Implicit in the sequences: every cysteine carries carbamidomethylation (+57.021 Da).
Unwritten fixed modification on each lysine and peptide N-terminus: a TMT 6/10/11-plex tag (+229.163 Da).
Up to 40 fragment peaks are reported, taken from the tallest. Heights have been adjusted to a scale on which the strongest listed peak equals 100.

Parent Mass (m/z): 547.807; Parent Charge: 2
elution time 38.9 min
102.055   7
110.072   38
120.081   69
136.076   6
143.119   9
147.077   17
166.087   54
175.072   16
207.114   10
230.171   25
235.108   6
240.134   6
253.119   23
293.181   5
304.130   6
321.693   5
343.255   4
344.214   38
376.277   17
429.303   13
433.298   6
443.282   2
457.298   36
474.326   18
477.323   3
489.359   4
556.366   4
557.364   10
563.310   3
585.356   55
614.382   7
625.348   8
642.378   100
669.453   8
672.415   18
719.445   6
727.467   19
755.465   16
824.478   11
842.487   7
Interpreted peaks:
166.09: y1
253.12: y2
344.21: b1
457.30: b2
585.36: b3
642.38: b4
755.47: b5
842.49: b6
235.11: y2-H2O
625.35: b4-NH3
824.48: b6-H2O
429.30: a2
557.36: a3
614.38: a4
727.47: a5
147.08: int. SS-CO
175.07: int. SS
120.08: imm(F)
230.17: tag ion
Top candidate: NLQGISSF [confident, 99%]
Mods: only the fixed ones
Calculated mass: 1093.5971 Da
Matched intensity: 74%
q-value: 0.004
From protein: Collagen alpha-2(VI) chain (COL6A2, P12110)
Position in protein: 121-128
Observed mass: 1093.599 Da
Peptide ends: one end was not made by the enzyme

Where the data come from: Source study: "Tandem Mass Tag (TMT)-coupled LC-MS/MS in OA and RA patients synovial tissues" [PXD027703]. Sample organism: Homo sapiens. The sample: run type: fraction series; material: synovial tissue; mixed groups: rheumatoid arthritis pools and osteoarthritis pools; extract: high pH reversed-phase peptide fraction. For digestion, trypsin was used. The instrument in this experiment was Q Exactive; ions were fragmented by HCD.